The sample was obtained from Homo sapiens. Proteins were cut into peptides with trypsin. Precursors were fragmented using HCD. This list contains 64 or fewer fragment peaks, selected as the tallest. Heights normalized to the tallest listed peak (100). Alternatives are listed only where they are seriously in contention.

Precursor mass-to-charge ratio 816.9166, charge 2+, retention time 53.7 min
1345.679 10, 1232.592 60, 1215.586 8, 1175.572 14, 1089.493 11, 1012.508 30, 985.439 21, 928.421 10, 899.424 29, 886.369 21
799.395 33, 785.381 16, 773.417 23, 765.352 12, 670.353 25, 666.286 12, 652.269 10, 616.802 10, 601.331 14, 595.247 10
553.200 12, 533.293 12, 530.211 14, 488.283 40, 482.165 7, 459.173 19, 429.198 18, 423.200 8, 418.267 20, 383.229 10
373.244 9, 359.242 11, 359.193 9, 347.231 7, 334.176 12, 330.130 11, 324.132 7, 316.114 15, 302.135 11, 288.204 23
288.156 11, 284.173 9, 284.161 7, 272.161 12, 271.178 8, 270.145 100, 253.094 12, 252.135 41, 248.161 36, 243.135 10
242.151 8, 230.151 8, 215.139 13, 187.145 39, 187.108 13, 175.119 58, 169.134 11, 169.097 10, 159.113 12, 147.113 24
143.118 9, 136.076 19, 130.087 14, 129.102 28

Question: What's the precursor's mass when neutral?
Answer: 1631.819 Da, where the mass equals 2 times (m/z − 1.00728).

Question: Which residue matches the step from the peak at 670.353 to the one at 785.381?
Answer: Measured gap 115.028 versus residue mass 115.027: a match to aspartate (D).

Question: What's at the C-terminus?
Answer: Lysine, symbol K.

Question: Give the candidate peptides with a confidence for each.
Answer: VSTIGYLNDHDAVTK
Match probability: 99%

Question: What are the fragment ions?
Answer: 129.10: y1-H2O | 130.09: y1-NH3 | 136.08: imm. Y | 147.11: y1 | 159.11: a2 | 169.10: b2-H2O | 187.11: b2 | 187.15: internal-TI-CO | 215.14: internal-TI | 230.15: y2-H2O | 248.16: y2 | 253.09: internal-DH | 270.15: b3-H2O | 272.16: internal-TIG | 288.16: b3 | 324.13: internal-HDA | 334.18: internal-IGY | 347.23: y3 | 359.19: internal-STIG | 383.23: b4-H2O | 418.27: y4 | 423.20: internal-HDAV | 482.17: internal-NDHD | 533.29: y5 | 616.80: y11²⁺ | 670.35: y6 | 785.38: y7 | 899.42: y8 | 1012.51: y9 | 1175.57: y10 | 1232.59: y11 | 1345.68: y12

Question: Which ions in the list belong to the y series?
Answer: y1, y2, y3, y4, y5, y6, y7, y8, y9, y10, y11 and y12.